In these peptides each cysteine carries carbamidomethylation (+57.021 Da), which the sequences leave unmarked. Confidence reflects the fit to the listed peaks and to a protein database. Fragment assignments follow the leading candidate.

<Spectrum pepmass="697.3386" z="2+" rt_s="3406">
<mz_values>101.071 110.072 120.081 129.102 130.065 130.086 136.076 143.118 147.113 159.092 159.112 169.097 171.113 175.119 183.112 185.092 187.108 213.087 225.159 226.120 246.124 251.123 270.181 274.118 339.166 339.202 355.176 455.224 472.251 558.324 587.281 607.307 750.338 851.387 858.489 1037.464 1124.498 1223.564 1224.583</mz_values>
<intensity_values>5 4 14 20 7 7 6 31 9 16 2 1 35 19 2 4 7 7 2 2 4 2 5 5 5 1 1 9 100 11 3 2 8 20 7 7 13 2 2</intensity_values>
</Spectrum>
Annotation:
136.076  Y immonium
143.118  a_2
159.092  W immonium
159.112  int(VS-CO)
169.097  int(PA)
171.113  b_2
175.119  y_1
185.092  int(DP-CO)
187.108  int(VS)
213.087  int(DP)
246.124  int(SW-CO)
270.181  b_3
274.118  int(SW)
339.202  b_4-H2O
455.224  y_4-NH3
472.251  y_4
587.281  y_5
750.338  y_6
851.387  y_7
1037.464  y_8
1124.498  y_9
1223.564  y_10
Ranking:
- AVVSWTYDPAER | secure, 99%
Mods: none | Backbone bonds with an ion: 8 of 11 | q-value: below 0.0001 | Stretches of unproven order: A1-V2, P9-E11

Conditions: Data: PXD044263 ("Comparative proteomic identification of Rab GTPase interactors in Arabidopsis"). Sample from Arabidopsis thaliana. The sample: strain: Col-0; material: roots; treatment: naphthyl acetic acid; dose: 5 µM; time: 3 days after treatment (17 days growth); medium: 0.3x Murashige and Skoog, 1% sucrose, liquid; extract: anti-GFP co-immunoprecipitation of crosslinked microsomes. Proteolysis was carried out with trypsin. Acquired on Q Exactive.